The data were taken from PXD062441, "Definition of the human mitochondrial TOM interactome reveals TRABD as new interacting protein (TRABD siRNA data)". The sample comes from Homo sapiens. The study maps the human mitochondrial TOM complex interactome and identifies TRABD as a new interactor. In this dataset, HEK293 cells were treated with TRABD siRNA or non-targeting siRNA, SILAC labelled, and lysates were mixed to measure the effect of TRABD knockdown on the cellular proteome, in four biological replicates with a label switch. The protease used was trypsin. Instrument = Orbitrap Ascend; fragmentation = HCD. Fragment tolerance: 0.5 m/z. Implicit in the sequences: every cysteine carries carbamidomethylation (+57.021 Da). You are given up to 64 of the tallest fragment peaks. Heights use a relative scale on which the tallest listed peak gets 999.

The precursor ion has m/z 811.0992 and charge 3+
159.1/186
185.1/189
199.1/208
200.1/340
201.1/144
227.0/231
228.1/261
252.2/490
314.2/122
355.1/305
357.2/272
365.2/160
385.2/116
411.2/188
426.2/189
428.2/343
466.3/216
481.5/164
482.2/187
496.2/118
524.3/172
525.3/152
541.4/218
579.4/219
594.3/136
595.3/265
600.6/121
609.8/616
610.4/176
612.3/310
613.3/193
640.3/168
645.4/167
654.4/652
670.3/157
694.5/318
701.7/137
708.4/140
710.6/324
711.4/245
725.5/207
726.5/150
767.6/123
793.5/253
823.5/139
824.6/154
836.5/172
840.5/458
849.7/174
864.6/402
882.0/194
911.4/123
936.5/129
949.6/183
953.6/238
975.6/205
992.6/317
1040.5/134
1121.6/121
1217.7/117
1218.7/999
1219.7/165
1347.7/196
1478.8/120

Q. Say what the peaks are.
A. y2 +PK[Label:13C(6)15N(2)] 252.2 | y3 +L 365.2 | y4 +T 466.3 | y5 +L 579.4 | y6 +D 694.5 | y7 +V 793.5 | y8 +A 864.6 | y9 +Q 992.6 | y10 +E 1121.6 | y11 +P 1218.7 | y11 2+ 609.8 | y12 +E 1347.7 | y13 +M 1478.8 | b2 +NL 228.1 | b3 +E 357.2 | b4 +A 428.2 | b5 +L 541.4 | b6 +A 612.3 | b7 +L 725.5 | b8 +D 840.5 | b9 +L 953.6 | y9-NH3 975.6 | b4-NH3 411.2 | b5-NH3 524.3 | b6-H2O 594.3 | b6-NH3 595.3 | b7-NH3 708.4 | b8-NH3 823.5 | b9-NH3 936.5 | a2 200.1 | y11 13C 1219.7

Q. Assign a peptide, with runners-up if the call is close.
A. {"NLEALALDLMEPEQAVDLTLPK[Label:13C(6)15N(2)]": 0.99}

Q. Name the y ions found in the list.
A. y2, y3, y4, y5, y6, y7, y8, y9, y10, y11, y12 and y13.

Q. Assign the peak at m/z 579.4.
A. At m/z 579.4 the ion is y5, which denotes the last 5 residues (LTLPK), charge 1+.